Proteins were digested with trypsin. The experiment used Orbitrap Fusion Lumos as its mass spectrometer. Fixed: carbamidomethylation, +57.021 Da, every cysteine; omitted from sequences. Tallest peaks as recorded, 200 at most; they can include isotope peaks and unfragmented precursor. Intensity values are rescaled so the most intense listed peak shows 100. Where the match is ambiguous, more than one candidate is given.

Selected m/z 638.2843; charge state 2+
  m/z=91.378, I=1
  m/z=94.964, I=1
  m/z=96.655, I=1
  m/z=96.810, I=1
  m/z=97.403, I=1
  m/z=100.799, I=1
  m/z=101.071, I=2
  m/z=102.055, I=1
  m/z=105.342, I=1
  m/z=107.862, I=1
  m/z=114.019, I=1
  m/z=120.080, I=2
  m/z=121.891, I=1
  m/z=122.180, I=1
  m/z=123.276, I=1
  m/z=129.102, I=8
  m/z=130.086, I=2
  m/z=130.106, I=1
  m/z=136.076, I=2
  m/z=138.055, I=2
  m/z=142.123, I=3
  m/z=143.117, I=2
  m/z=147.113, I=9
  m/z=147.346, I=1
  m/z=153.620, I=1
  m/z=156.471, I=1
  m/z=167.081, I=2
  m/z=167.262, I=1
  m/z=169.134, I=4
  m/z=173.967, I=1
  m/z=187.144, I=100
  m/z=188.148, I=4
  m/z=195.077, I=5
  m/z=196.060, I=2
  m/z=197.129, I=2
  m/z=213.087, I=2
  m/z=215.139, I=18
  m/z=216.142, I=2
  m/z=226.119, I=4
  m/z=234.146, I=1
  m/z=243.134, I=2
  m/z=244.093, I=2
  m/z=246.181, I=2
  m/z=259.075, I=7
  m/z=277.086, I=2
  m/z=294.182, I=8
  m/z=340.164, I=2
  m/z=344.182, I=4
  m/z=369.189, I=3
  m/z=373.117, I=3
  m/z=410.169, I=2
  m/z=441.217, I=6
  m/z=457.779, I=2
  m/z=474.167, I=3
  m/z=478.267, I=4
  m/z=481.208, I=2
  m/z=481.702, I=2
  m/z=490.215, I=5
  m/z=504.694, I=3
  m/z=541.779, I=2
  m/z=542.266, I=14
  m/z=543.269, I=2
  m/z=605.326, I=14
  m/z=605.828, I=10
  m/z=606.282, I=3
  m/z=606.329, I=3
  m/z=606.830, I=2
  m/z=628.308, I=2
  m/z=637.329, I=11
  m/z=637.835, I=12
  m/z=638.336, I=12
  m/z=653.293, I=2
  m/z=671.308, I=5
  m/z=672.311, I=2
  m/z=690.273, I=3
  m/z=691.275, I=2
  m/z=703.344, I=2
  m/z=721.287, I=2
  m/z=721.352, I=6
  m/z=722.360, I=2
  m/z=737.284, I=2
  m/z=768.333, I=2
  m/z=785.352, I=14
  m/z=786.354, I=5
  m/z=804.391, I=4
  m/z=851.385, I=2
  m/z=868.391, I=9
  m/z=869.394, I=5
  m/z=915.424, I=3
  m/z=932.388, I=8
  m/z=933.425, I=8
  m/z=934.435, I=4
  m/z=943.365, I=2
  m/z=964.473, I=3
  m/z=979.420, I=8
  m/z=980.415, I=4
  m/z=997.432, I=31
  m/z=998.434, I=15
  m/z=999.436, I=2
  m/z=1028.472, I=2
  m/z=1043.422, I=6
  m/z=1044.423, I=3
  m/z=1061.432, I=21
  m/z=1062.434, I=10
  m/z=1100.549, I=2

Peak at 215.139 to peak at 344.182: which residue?
The peaks are 129.043 apart, matching glutamate (E) with residue mass 129.043.

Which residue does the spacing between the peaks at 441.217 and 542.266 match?
The gap comes to 101.049. The residue that fits is threonine (T), residue mass 101.048.

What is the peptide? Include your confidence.
TIEM(+15.99)NETM(+15.99)FK
Estimated confidence: 99%

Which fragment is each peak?
102.06 = E immonium | 120.08 = F immonium | 129.10 = y1-H2O | 130.09 = y1-NH3 | 130.11 = y1-H2O iso1 | 147.11 = y1 | 187.14 = a2 | 188.15 = a2 iso1 | 197.13 = b2-H2O | 215.14 = b2 | 216.14 = b2 iso1 | 243.13 = IE internal | 244.09 = NE internal | 259.08 = EM(+15.99)-H2O internal | 277.09 = EM(+15.99) internal | 294.18 = y2 | 344.18 = b3 | 441.22 = y3 | 478.27 = y4-CH4SO | 542.27 = y4 | 543.27 = y4 iso1 | 606.28 = p-CH4SO++ | 653.29 = y5-H2O | 671.31 = y5 | 672.31 = y5 iso1 | 721.35 = y6-CH4SO | 722.36 = y6-CH4SO iso1 | 785.35 = y6 | 786.35 = y6 iso1 | 868.39 = y7-CH4SO | 869.39 = y7-CH4SO iso1 | 932.39 = y7 | 997.43 = y8-CH4SO | 998.43 = y8-CH4SO iso1 | 999.44 = y8-CH4SO iso2 | 1043.42 = y8-H2O | 1044.42 = y8-H2O iso1 | 1061.43 = y8 | 1062.43 = y8 iso1

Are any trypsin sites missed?
No site was missed.

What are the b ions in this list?
b2 and b3.